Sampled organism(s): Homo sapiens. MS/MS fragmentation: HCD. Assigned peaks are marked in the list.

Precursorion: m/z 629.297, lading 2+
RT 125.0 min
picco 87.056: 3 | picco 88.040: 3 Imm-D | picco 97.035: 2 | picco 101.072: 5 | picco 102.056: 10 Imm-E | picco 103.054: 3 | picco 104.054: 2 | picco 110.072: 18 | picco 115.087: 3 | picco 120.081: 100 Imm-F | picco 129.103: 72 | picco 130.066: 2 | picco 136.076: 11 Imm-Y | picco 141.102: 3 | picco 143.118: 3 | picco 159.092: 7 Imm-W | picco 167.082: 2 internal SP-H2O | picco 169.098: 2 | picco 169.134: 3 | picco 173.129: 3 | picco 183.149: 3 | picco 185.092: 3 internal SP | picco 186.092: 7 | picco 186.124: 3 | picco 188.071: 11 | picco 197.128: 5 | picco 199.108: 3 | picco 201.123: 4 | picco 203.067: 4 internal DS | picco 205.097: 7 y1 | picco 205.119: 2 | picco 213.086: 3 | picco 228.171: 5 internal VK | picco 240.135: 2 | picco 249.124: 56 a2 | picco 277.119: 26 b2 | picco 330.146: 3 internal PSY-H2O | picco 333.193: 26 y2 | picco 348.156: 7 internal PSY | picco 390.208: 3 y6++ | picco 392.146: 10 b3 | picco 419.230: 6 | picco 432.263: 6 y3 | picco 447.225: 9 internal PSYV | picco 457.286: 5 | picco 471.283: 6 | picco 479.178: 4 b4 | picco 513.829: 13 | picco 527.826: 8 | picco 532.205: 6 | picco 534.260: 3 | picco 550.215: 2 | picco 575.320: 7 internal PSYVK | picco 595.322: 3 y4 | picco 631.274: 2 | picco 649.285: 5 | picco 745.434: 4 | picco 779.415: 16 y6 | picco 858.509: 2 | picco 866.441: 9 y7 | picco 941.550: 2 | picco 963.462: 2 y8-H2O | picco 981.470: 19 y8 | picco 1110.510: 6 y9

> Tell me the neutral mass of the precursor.
The m/z less the proton mass (1.00728), all multiplied by 2, is 1256.579 Da.

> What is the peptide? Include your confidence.
FEDSPSYVKW - 99%

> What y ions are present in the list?
y1, y2, y3, y4, y6, y7, y8 and y9.

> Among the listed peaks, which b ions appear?
b2, b3 and b4.

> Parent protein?
SWI/SNF-related matrix-associated actin-dependent regulator of chromatin subfamily A member 5 (SMARCA5, O60264), residues 168 to 177.

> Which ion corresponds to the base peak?
At m/z 120.081 the ion is Imm-F, which denotes the immonium ion of phenylalanine.